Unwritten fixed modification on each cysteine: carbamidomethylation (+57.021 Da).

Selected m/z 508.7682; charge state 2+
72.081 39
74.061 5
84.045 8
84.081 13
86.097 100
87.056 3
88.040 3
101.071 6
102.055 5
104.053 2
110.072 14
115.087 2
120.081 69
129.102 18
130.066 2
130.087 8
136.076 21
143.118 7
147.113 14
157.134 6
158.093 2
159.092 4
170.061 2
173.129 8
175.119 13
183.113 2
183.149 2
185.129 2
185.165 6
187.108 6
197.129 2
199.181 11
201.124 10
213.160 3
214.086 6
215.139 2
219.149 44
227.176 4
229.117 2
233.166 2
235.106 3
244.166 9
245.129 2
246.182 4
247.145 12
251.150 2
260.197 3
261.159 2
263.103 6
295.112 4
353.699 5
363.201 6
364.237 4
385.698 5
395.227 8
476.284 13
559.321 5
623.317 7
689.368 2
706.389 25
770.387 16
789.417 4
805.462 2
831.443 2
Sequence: FVFM(+15.99)LSTR
Probability: 99%
Alternatives: nothing close
Modified residues: oxidation on M4; Chemical formula: C47H73N11O12S; Monoisotopic mass: 1015.5161 Da; Mass error: +5.7 ppm; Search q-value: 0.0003; Protein: SWI/SNF-related matrix-associated actin-dependent regulator of chromatin subfamily A member 5 (SMARCA5, O60264); Position in protein: 553-560; Species: Homo sapiens; Precursor neutral mass: 1015.522 Da; Order not shown by the fragments: F1-V2, S6-T7
Identified fragments: Imm-V (72.081), Imm-T (74.061), Imm-L/I (86.097), Imm-M (104.053), Imm-F (120.081), y1-NH3 (158.093), int(LS-CO) (173.129), y1 (175.119), int(LS-H2O) (183.113), int(LS) (201.124), a2 (219.149), b2 (247.145), int(FM(+15.99)) (295.112), y6-CH4SO++ (353.699), y3 (363.201), y6++ (385.698), y4 (476.284), y5-CH4SO (559.321), y5 (623.317), y6-CH4SO (706.389), y6 (770.387), y7-CH4SO (805.462)

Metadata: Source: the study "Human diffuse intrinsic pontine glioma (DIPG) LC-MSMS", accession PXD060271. This sample is of Homo sapiens origin. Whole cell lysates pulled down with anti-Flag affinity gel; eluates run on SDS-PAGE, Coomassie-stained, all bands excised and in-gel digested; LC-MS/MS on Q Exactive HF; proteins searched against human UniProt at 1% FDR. Sample details: material: cells; extract: anti-Flag immunoprecipitation. Proteins were digested with trypsin. Acquired on Q Exactive HF with HCD.